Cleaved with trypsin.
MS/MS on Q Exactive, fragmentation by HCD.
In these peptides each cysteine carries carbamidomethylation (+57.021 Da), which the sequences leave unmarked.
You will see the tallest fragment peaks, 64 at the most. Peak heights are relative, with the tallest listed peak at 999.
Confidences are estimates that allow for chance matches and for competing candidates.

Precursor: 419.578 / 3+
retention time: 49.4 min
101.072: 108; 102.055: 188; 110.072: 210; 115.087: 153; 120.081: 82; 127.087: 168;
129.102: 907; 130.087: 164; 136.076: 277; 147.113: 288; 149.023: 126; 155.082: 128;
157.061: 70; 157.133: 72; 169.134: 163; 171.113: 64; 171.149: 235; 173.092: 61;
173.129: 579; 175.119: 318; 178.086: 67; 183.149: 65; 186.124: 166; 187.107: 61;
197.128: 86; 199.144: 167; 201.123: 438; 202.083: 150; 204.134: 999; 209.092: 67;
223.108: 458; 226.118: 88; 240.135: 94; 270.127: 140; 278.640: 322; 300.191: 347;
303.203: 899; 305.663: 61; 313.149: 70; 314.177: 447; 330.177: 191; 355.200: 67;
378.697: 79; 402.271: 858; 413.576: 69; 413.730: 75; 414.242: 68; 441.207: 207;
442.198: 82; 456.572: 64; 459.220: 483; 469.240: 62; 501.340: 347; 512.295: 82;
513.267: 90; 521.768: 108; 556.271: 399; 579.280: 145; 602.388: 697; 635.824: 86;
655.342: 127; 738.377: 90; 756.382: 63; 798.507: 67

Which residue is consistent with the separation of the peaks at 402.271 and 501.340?
The gap is 99.069, which matches valine (V), residue mass 99.068.

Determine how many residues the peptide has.
12 residues.

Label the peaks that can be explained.
147.113 = y1 +K; 204.134 = y2 +G; 303.203 = y3 +V; 402.271 = y4 +V; 501.340 = y5 +V; 602.388 = y6 +T; 798.507 = y8 +PV; 202.083 = b2 +SN; 330.177 = b3 +K; 459.220 = b4 +E; 556.271 = b5 +P; 278.640 = b5(2+); 655.342 = b6 +V; 756.382 = b7 +T; 378.697 = b7(2+); 129.102 = y1-18; 130.087 = y1-17; 186.124 = y2-18; 187.107 = y2-17; 313.149 = b3-17; 441.207 = b4-18; 270.127 = b5-17(2+); 738.377 = b7-18; 413.576 = precursor-18(3+); 169.134 = int. PV-28; 171.149 = int. VV-28; 173.129 = int. VT-28; 197.128 = int. PV; 199.144 = int. VV; 201.123 = int. VT; 300.191 = int. VTV; 355.200 = int. KEP; 469.240 = int. NKEP; 102.055 = E immonium

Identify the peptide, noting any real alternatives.
1) SNKEPVTVVVGK, probability 99%

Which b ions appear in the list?
b2, b3, b4, b5, b6 and b7.